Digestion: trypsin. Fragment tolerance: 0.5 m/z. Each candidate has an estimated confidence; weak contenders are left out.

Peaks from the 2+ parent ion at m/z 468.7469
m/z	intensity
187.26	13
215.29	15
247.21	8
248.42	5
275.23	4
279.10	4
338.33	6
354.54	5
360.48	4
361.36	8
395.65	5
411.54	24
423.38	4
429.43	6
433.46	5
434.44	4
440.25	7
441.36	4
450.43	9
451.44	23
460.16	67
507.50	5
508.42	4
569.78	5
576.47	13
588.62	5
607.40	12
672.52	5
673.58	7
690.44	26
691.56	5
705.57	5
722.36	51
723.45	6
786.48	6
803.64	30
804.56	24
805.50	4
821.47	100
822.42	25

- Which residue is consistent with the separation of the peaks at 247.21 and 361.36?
  Gap of 114.15 observed, consistent with residue mass 114.04 for asparagine (N).

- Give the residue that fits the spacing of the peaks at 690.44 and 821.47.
  gap=131.03; residue=methionine (M); residue mass=131.04

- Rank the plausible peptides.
  TITLFNMP
Estimated confidence: 99%

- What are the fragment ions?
  187.26 = a2, 215.29 = b2, 247.21 = y2, 361.36 = y3, 429.43 = b4, 460.16 = parent-H2O++, 576.47 = b5, 672.52 = b6-H2O, 673.58 = b6-NH3, 690.44 = b6, 691.56 = b6 isotope, 705.57 = y6-NH3, 722.36 = y6, 723.45 = y6 isotope, 803.64 = b7-H2O, 821.47 = b7, 822.42 = b7 isotope

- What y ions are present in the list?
  y2, y3 and y6.

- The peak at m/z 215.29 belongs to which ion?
  Peak at m/z 215.29, assigned b2: the first 2 residues (TI), charge 1+.

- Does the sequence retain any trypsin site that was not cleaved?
  No, none.